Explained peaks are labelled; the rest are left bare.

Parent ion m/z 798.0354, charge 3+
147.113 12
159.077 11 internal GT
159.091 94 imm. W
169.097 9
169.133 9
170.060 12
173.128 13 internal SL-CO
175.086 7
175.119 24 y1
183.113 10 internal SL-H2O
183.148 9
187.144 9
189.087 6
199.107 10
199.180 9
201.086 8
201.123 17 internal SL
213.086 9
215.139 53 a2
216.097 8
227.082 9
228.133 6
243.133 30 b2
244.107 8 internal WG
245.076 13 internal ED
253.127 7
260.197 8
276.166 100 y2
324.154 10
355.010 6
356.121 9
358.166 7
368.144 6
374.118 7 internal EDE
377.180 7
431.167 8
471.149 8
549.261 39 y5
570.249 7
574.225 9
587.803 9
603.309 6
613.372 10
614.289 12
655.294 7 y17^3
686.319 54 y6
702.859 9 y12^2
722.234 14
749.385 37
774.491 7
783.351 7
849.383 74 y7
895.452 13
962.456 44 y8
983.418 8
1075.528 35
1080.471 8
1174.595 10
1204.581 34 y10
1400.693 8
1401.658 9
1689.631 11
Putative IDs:
  LEWGEDEESLELIYHGTDTR (confidence 0.90)
Explained intensity: 60% | Bond coverage: 10 of 19 | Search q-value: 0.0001 | Protein match: Fibronectin type III domain-containing protein 3B (FNDC3B, Q53EP0) | Taxon: Homo sapiens | Measured neutral mass: 2391.084 Da

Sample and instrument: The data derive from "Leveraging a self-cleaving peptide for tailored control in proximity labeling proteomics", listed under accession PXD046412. The biological material was derived from Homo sapiens. Proteins were subjected to digestion with trypsin. Instrument of acquisition: Q Exactive HF. The peak lists were processed by MaxQuant, which moves fragments of known charge to their 1+ m/z.